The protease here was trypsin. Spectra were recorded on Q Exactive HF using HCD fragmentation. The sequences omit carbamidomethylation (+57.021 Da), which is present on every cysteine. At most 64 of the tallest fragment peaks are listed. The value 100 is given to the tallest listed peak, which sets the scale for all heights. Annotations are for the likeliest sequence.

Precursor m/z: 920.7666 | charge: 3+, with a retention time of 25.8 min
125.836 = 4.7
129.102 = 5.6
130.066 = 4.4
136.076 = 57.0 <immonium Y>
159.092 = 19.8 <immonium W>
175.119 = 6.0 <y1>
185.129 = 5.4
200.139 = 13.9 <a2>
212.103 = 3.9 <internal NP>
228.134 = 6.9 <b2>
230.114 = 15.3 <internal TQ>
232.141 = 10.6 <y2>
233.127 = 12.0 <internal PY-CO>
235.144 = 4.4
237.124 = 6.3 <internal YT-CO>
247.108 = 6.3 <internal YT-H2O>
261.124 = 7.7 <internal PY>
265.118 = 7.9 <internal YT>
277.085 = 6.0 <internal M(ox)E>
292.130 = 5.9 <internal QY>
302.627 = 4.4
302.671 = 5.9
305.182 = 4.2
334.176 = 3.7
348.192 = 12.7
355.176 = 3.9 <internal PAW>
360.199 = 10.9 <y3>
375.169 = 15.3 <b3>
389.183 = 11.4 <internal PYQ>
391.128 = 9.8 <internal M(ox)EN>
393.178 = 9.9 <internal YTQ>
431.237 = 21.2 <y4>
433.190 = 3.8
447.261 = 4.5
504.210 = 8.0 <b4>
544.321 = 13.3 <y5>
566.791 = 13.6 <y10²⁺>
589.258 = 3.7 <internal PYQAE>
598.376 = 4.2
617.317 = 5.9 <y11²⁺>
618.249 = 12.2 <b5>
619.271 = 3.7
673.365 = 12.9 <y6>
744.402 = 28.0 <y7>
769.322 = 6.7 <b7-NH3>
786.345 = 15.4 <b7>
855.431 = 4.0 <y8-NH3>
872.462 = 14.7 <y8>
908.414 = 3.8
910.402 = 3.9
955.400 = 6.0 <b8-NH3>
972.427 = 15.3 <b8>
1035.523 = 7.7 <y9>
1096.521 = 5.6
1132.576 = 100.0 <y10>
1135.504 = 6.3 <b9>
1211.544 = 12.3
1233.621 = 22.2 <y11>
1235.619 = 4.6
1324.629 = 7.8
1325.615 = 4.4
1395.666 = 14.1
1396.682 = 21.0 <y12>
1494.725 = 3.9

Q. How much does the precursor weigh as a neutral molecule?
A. Result 2759.278 Da; calc: (m/z − 1.00728) × 3.

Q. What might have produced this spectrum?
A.
- NLM(ox)ENPAWYTQYTPYQAEIAQGR, very strong, 99%
Probable co-eluting peptide: LAYVALDYEQELESAK (2+), giving b2 185.129, y3 305.182, b3 348.192, b4 447.261, y9 1096.521, y10 1211.544, y11 1324.629, y12 1395.666, y13 1494.725